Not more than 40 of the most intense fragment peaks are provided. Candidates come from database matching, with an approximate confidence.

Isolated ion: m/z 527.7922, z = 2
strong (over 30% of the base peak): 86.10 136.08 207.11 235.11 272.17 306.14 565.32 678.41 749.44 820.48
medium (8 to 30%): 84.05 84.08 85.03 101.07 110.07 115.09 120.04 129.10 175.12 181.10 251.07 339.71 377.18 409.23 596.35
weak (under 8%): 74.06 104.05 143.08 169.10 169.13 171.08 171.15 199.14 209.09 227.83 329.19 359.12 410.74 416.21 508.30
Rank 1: AYAALGVHPR
Conf.: very high
Runners-up: n/a
Modifications: none
Molecular formula: C48H75N15O12
Mass error: -2.0 ppm
Matched intensity: 77%
Backbone bonds with an ion: 8 of 9
From protein: Hydrolase, TatD family (MXAN_1382, Q1DCI4)
Protein's organism: Myxococcus xanthus
Precursor neutral mass: 1053.570 Da
Order taken from the database: A1-Y2
Interpreted peaks:
m/z 86.10: L/I immonium
m/z 110.07: H immonium
m/z 115.09: internal-AA-CO
m/z 136.08: Y immonium
m/z 143.08: internal-AA
m/z 175.12: y(1)
m/z 207.11: a(2)
m/z 235.11: b(2)
m/z 272.17: y(2)
m/z 306.14: b(3)
m/z 339.71: y(6)++
m/z 377.18: b(4)
m/z 409.23: y(3)
m/z 410.74: y(8)++
m/z 508.30: y(4)
m/z 565.32: y(5)
m/z 678.41: y(6)
m/z 749.44: y(7)
m/z 820.48: y(8)

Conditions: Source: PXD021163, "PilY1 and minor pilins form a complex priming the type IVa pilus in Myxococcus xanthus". Species of origin: Myxococcus xanthus DK 1622. Recorded for this sample: strain: DK1622 derivative. Peptides were produced with trypsin as the protease. Measured on Q Exactive.